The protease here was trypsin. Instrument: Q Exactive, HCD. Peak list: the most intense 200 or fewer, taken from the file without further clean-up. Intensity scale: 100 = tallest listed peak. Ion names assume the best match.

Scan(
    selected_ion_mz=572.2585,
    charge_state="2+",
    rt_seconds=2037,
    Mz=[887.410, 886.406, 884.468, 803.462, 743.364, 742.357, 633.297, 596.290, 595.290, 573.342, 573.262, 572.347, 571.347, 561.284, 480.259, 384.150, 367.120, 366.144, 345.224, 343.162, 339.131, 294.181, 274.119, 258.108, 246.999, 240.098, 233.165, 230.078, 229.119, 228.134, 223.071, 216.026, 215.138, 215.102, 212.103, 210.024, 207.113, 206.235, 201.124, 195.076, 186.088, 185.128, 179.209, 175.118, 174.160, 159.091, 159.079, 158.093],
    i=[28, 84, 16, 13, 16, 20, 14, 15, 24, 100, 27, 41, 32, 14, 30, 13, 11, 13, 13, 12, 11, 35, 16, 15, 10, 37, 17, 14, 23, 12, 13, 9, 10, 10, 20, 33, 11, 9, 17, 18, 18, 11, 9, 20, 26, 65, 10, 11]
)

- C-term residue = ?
  Lysine (K)

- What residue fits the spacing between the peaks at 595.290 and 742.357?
  Peak-to-peak difference 147.067; matches phenylalanine (F), residue mass 147.068.

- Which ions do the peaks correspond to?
  158.09 = internal-QG-CO | 159.09 = W immonium | 186.09 = internal-QG | 240.10 = b2-H2O | 258.11 = b2 | 294.18 = y2 | 384.15 = b4-H2O | 480.26 = y3 | 595.29 = y4 | 596.29 = y4 13C | 742.36 = y5 | 743.36 = y5 13C | 886.41 = y7 | 887.41 = y7 13C

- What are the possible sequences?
  EQGSFDWFK
Confidence: very strong, 99%

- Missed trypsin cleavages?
  Missed cleavages: none.

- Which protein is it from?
  Respiratory burst oxidase homolog protein C (LOC104225555, A0A1U7WN43, Nicotiana sylvestris), residues 813 to 821; number of other genes with the same peptide: 16.

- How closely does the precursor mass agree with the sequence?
  Using the theoretical m/z of 572.2589, one obtains an error of -0.7 ppm.